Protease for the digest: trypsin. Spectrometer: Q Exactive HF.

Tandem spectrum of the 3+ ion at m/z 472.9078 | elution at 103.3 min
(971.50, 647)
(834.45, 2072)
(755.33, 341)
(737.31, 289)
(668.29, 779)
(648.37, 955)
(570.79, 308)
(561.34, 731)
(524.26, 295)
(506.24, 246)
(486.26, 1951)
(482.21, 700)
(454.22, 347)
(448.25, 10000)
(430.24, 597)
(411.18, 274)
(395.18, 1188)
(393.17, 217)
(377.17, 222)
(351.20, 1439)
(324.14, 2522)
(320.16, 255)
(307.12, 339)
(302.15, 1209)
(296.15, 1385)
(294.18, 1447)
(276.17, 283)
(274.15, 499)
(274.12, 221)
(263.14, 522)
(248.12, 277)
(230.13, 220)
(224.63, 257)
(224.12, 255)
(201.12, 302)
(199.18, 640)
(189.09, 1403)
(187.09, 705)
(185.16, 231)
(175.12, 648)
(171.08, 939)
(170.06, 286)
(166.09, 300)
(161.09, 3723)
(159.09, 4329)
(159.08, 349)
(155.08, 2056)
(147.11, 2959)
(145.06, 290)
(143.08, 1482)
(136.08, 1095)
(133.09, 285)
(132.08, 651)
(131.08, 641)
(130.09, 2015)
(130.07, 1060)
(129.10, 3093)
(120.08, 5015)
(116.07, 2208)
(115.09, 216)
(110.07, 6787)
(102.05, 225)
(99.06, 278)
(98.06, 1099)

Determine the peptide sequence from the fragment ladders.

With a charge of 3+, the precursor at m/z 472.9078 amounts to 1415.702 Da as a neutral molecule.

y-ion ladder, read starting at the C-terminus, from H2O plus a proton (19.018):
y1 147.11: +128.09 = K
y2 294.18: +147.07 = F
y3 351.20: +57.02 = G
y4 448.25: +97.05 = P
y5 561.34: +113.09 = L/I
y6 648.37: +87.03 = S
y7 834.45: +186.08 = W
y8 971.50: +137.05 = H
Delta (MH+ - last y): 445.21 = a gap of unknown composition

These steps get as far as <gap 445.21>HWSLPGFK, leaving the gaps open. L stands for leucine or isoleucine, which have the same mass.

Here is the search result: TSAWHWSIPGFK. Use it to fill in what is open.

445.21 = TSAW (calculated 445.196)
The whole peptide comes to 1415.699 Da, against 1415.702 measured.

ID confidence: 99%
Interpreted peaks: 147.11 y1, 294.18 y2, 351.20 y3, 448.25 y4, 224.63 y4^2, 561.34 y5, 648.37 y6, 834.45 y7, 971.50 y8, 486.26 y8^2, 189.09 b2, 129.10 y1-H2O, 130.09 y1-NH3, 276.17 y2-H2O, 430.24 y4-H2O, 570.79 y9-NH3^2, 171.08 b2-H2O, 161.09 a2, 131.08 int SA-CO, 155.08 int PG, 159.08 int SA, 201.12 int SI, 274.12 int WS, 296.15 int WH-CO, 302.15 int PGF, 324.14 int WH, 393.17 int HWS-H2O, 395.18 int AWH, 411.18 int HWS, 482.21 int SAWH, 524.26 int HWSI, 110.07 imm H, 120.08 imm F, 159.09 imm W